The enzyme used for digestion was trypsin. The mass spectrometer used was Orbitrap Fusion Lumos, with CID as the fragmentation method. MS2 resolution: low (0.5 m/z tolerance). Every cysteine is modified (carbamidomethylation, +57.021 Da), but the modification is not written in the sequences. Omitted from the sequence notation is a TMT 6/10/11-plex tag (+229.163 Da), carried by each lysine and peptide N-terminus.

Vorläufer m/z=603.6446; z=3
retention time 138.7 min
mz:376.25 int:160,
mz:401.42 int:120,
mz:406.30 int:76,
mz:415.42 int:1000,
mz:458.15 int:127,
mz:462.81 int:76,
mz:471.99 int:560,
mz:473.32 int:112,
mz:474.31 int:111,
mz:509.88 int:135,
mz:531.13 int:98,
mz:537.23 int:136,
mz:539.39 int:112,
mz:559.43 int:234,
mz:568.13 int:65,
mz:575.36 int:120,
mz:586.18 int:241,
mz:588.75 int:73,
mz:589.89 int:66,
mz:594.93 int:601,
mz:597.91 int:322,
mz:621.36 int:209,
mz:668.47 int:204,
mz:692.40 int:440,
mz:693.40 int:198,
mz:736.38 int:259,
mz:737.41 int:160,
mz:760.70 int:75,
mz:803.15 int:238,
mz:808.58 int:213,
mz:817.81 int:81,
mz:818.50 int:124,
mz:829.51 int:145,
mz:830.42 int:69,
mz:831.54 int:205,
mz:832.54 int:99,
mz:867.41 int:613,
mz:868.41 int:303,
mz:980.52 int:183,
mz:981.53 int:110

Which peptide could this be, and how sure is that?
ALYDHLMDFLADR
Estimated confidence: almost certain
Lower-ranked matches: none found

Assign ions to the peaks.
- b5^2, 415.42
- y7, 867.41
- b8^2, 594.93
- b6^2, 471.99
- b4, 692.40
- precursor-H2O^3, 597.91
- y7 iso1, 868.41
- y6, 736.38
- y9^2 or b3-H2O, 559.43
- y5, 621.36
- b9^2, 668.47
- b4 iso1, 693.40
- y8, 980.52
- y6 iso1, 737.41
- b5, 829.51
- b7^2, 537.23
- y4, 474.31
- y8 iso1, 981.53
- b12^2, 817.81
- b6-H2O^2, 462.81
- b11^2, 760.70
- b5 iso1, 830.42

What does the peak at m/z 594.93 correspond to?
You are looking at b8^2 at m/z 594.93, which corresponds to the first 8 residues (ALYDHLMD), charge 2+.